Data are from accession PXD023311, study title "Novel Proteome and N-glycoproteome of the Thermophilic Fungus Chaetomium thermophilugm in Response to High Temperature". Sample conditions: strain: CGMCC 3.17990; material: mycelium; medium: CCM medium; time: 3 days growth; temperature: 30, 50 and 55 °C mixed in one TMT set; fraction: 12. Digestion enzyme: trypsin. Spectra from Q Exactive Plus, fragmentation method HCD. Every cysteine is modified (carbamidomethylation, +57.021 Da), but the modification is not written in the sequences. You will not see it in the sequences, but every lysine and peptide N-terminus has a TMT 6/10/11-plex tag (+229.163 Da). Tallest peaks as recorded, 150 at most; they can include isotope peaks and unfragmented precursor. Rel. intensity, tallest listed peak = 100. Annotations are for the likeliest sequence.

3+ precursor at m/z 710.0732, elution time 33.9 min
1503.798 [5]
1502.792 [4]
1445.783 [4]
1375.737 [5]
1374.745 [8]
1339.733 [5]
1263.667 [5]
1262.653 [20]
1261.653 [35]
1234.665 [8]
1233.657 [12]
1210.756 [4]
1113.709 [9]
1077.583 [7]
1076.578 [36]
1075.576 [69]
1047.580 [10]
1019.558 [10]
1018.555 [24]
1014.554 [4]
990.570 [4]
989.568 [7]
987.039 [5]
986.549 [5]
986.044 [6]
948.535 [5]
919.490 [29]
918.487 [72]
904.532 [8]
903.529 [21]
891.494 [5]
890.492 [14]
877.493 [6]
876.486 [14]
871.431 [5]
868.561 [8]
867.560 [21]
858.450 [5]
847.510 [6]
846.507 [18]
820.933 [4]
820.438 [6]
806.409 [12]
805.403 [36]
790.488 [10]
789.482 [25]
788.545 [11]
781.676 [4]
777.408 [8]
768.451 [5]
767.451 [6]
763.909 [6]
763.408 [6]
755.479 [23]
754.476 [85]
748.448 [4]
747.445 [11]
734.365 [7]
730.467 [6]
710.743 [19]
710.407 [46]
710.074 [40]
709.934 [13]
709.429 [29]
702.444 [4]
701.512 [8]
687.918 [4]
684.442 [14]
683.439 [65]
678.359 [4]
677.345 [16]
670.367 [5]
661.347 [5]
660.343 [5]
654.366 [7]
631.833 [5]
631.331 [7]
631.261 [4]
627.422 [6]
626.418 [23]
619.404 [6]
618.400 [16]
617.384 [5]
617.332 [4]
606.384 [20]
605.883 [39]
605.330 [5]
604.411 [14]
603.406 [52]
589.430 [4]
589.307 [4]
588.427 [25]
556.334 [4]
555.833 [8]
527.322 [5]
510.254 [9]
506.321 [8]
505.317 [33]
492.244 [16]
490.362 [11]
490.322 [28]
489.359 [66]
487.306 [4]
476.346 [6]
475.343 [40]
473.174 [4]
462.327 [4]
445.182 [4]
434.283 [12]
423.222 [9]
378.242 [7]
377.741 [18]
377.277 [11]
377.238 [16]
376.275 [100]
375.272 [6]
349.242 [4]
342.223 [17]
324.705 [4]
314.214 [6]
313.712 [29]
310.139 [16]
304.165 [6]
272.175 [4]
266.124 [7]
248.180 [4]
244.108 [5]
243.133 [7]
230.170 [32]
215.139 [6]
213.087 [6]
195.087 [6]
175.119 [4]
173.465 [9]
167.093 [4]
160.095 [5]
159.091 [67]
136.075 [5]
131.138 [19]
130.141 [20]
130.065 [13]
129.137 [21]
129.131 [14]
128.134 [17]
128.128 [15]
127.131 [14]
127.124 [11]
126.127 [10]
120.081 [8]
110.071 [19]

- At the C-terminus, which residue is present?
  Residue: lysine (K).

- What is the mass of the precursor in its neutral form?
  2127.198 Da [(m/z − 1.00728) × 3].

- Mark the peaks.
  376.275: y1, 489.359: y2, 626.418: y3, 313.712: y3^2, 683.439: y4, 342.223: y4^2, 754.476: y5, 377.741: y5^2, 867.560: y6, 434.283: y6^2, 527.322: y7^2, 555.833: y8^2, 1339.733: y11, 670.367: y11^2, 763.408: y12^2, 876.486: y14^2, 377.238: b1, 490.322: b2, 603.406: b3, 789.482: b4, 846.507: b5, 903.529: b6, 1018.555: b7, 1075.576: b8, 1261.653: b9, 1374.745: b10, 1445.783: b11, 1502.792: b12, 820.438: b13^2, 349.242: a1, 462.327: a2, 1047.580: a8, 1233.657: a9, 710.074: parent^3, 167.093: GH-CO internal, 195.087: GH internal, 244.108: WG internal, 266.124: AGH internal, 110.071: immonium H, 120.081: immonium F, 159.091: immonium W, 230.170: tag ion, 126.127: tag reporter, 127.124: tag reporter, 127.131: tag reporter, 128.128: tag reporter, 128.134: tag reporter, 129.131: tag reporter, 129.137: tag reporter, 130.141: tag reporter, 131.138: tag reporter, 160.095: immonium W iso1, 314.214: y3^2 iso1, 377.277: y1 iso1, 378.242: y5^2 iso1, 490.362: y2 iso1, 556.334: y8^2 iso1, 604.411: b3 iso1, 627.422: y3 iso1, 684.442: y4 iso1, 710.407: parent^3 iso1, 710.743: parent^3 iso2, 755.479: y5 iso1, 763.909: y12^2 iso1, 790.488: b4 iso1, 820.933: b13^2 iso1, 847.510: b5 iso1, 868.561: y6 iso1, 904.532: b6 iso1, 1019.558: b7 iso1, 1076.578: b8 iso1, 1077.583: b8 iso2, 1234.665: a9 iso1, 1262.653: b9 iso1, 1263.667: b9 iso2, 1375.737: b10 iso1, 1503.798: b12 iso1

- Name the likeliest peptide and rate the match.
  1. FLIWGGN[+0.9840]GWIAGHLK (prob. 99%)

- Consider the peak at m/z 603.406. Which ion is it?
  The peak at m/z 603.406 comes from b3, that is, the first 3 residues (FLI), charge 1+.